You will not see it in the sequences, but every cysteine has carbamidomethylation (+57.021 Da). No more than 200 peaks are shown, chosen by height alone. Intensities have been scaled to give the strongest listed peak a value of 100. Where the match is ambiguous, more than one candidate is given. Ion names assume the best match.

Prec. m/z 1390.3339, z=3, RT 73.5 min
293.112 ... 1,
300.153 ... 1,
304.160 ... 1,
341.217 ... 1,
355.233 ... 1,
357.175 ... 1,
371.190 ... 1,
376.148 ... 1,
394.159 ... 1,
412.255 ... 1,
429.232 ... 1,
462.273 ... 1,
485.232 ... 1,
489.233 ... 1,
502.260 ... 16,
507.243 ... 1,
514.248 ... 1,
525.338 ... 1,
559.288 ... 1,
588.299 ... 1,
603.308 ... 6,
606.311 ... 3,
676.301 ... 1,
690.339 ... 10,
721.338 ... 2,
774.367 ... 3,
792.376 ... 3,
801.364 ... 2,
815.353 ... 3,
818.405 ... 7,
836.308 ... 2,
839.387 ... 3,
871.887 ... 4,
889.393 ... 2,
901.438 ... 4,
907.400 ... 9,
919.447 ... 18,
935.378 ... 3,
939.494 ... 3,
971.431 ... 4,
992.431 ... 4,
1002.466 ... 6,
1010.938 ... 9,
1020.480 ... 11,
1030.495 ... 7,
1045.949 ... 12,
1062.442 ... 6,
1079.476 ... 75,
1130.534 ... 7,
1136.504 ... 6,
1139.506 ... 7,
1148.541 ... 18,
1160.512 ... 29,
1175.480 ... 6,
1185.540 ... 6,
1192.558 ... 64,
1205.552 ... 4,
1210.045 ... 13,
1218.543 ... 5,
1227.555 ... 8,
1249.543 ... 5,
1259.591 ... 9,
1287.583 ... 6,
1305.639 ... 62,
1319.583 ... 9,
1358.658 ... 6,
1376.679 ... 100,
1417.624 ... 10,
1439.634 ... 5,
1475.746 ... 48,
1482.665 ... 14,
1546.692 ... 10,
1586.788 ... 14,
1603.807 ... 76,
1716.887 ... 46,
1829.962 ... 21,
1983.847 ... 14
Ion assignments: 1376.68 is y12, 1603.81 is y14, 1079.48 is y9, 1192.56 is y10, 1305.64 is y11, 1475.75 is y13, 1716.89 is y15, 1829.96 is y16, 1148.54 is b10, 919.45 is y8, 502.26 is y4, 1983.85 is b17, 1586.79 is y14-NH3, 1482.67 is b13, 1020.48 is b9, 690.34 is y6, 907.40 is b8, 818.41 is y7, 1130.53 is b10-H2O, 1062.44 is y9-NH3, 1002.47 is b9-H2O, 1358.66 is y12-H2O, 603.31 is y5, 901.44 is y8-H2O, 792.38 is b7, 606.31 is b5, 774.37 is b7-H2O, 721.34 is b6, 889.39 is b8-H2O, 801.36 is y7-NH3, 489.23 is b4-H2O, 507.24 is b4, 485.23 is y4-NH3, 394.16 is b3, 588.30 is b5-H2O, 376.15 is b3-H2O, 357.18 is internal-DLQ, 355.23 is internal-QLI, 293.11 is b2, 412.26 is internal-IQVA, 371.19 is internal-EQL, 429.23 is internal-TLVD, 341.22 is internal-IQV, 300.15 is internal-ADL, 304.16 is y2
Candidate: YETLVDADLQGNYNEEEVEQLIQVALLCTQSTPTER (very high, 99%)
Chemical formula: C178H282N46O67S
Calculated monoisotopic mass: 4167.9794 Da
Precursor error: +0.1 ppm
Bond coverage: 25 of 35
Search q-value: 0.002
Neutral mass: 4167.980 Da

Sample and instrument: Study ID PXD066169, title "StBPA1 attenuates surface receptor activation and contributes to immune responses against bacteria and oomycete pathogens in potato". The sample material stems from Solanum tuberosum. GST-StBPA incubated with MBP-StBAK1 kinase domain (30°C, 40 min); FASP digestion with DTT/IAM and trypsin; nanoAcquity nanoLC on a C18 column with a 65 min gradient; Q Exactive, data-dependent top-10 MS/MS. Digestion enzyme: trypsin. The spectra were recorded on Q Exactive.